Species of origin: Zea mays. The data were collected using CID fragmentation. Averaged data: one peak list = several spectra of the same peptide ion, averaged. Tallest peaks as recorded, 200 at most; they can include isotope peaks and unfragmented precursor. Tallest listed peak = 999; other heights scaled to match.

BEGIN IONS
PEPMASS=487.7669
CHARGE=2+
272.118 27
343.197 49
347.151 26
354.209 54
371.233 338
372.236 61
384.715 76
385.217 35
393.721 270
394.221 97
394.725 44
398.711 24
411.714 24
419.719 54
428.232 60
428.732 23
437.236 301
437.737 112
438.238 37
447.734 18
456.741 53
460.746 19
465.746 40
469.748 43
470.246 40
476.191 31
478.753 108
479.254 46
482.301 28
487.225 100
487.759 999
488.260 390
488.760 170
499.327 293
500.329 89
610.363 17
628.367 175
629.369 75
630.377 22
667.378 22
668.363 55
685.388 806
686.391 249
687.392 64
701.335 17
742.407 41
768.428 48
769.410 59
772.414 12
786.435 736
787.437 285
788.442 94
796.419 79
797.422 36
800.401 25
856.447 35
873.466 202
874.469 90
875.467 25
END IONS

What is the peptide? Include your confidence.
{"TSTGEKPVR": "very strong, 99%"}

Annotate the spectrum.
487.76	p^2
685.39	y6
786.44	y7
488.26	p^2 M+1
371.23	y3
437.24	y8^2
499.33	y4
787.44	y7 M+1
393.72	y7^2
686.39	y6 M+1
873.47	y8
628.37	y5
488.76	p^2 M+2
437.74	y8^2 M+1
478.75	p-18^2
394.22	y7^2 M+1
788.44	y7 M+2
874.47	y8 M+1
500.33	y4 M+1
384.72	y7-18^2
629.37	y5 M+1
687.39	y6 M+2
372.24	y3 M+1
428.23	y8-18^2
769.41	y7-17
668.36	y6-17
354.21	y3-17
343.20	y6^2
768.43	y7-18
479.25	p-18^2 M+1
394.73	y7^2 M+2
438.24	y8^2 M+2
385.22	y7-18^2 M+1
476.19	b5
482.30	y4-17
272.12	b3-18
347.15	b4
800.40	b8
875.47	y8 M+2
428.73	y8-18^2 M+1
667.38	y6-18
630.38	y5 M+2
701.34	b7
610.36	y5-18
772.41	a8

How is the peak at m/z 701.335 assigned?
Ion: b7. m/z: 701.335. Corresponds to the first 7 residues (TSTGEKP), charge 1+.

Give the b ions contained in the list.
b4, b5, b7 and b8.

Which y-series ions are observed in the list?
y3, y4, y5, y6, y7 and y8.